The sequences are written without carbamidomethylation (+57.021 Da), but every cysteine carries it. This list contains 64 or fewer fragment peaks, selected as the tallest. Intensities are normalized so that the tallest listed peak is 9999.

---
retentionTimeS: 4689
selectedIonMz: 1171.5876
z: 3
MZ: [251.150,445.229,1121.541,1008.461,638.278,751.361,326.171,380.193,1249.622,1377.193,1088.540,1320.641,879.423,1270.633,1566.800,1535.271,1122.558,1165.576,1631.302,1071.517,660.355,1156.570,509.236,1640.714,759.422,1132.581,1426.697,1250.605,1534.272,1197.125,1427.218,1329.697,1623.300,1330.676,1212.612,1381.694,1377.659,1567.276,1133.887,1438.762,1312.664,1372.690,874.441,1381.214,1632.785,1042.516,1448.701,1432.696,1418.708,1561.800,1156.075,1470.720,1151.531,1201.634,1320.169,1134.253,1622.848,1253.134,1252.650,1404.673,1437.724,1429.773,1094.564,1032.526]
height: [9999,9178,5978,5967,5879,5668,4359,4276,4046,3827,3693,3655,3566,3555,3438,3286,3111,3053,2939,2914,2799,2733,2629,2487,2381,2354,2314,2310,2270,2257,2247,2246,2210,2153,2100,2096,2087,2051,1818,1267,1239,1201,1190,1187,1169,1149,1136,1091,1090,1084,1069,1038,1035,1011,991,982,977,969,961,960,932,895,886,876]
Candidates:
#1 LHEEEIQELQAQIQEQHVQIDVDVSKPDLT selected as M+1 (prob. 0.55)
#2 LHEEEIQELQAQIQEQHVQ[Deamidated]IDVDVSKPDLT (prob. 0.30)
Protein: Vimentin (VIM, P08670); Organism: Homo sapiens
Peak labels for the leading candidate:
y(4)+ 445.229
y(6)+ 660.355
y(7)+ 759.422
y(8)+ 874.441
y(10)+ 1088.540
y(11)+ 1201.634
y(12)+ 1329.697
y(18)++ 1032.526
y(22)++ 1252.650
y(24)++ 1381.214
y(25)++ 1437.724
y(27)++ 1566.800
y(28)++ 1631.302
b(2)+ 251.150
b(3)+ 380.193
b(4)+ 509.236
b(5)+ 638.278
b(6)+ 751.361
b(7)+ 879.423
b(8)+ 1008.461
b(9)+ 1121.541
b(10)+ 1249.622
b(11)+ 1320.641
b(12)+ 1448.701
b(13)+ 1561.800
b(17)++ 1042.516
b(19)++ 1156.075
b(20)++ 1212.612
b(23)++ 1377.193
b(24)++ 1426.697
b(26)++ 1534.272
y(10)-NH3+ 1071.517
y(12)-NH3+ 1312.664
y(24)-NH3++ 1372.690
prec-NH3+++ 1165.576
int. PDL 326.171
b(19)++ 13C 1156.570

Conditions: Species sampled: Homo sapiens. Conditions of this sample: material: lung tissue; clinical group: adjacent non-malignant lung tissue; method: nanoLC-MS/MS, Q Exactive Plus, data-dependent, label-free. These are HCD spectra.